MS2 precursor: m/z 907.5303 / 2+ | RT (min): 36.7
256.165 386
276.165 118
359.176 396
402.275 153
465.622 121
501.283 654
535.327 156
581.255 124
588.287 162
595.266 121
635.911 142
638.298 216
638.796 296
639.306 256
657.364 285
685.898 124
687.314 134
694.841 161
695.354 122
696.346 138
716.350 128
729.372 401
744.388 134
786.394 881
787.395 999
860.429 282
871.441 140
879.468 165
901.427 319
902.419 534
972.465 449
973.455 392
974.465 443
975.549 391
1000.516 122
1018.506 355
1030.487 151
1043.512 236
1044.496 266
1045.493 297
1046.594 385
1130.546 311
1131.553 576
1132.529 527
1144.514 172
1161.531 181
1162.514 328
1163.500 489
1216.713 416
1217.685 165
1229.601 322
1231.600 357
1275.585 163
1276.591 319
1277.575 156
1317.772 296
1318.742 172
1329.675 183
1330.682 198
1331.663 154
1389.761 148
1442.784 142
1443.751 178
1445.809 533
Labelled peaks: y4 402.275, y9 975.549, y10 +A 1046.594, y12 +GL 1216.713, y13 +T 1317.772, y15 +GA 1445.809, b3 +AAL 256.165, y14-H2O^2 685.898
Candidates, best first:
1. AALIGATGLAGQQFIAALK 0.90
Modified residues: none | Chemical formula: C83H140N22O23 | Monoisotopic mass: 1813.0462 Da | Mass error: -0.1 ppm | Backbone bonds with an ion: 7 of 18 | Source protein: aspartate-semialdehyde dehydrogenase (asd, Q1D7W5) | Position in protein: 6-24 | Protein's organism: Myxococcus xanthus

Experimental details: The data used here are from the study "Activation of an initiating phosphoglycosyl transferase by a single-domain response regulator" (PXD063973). Sample species: Myxococcus xanthus DK 1622. Sample details: strain: DK1622 background; material: cells. Digested with trypsin. Precursors were fragmented using HCD; instrument: Orbitrap Exploris 480.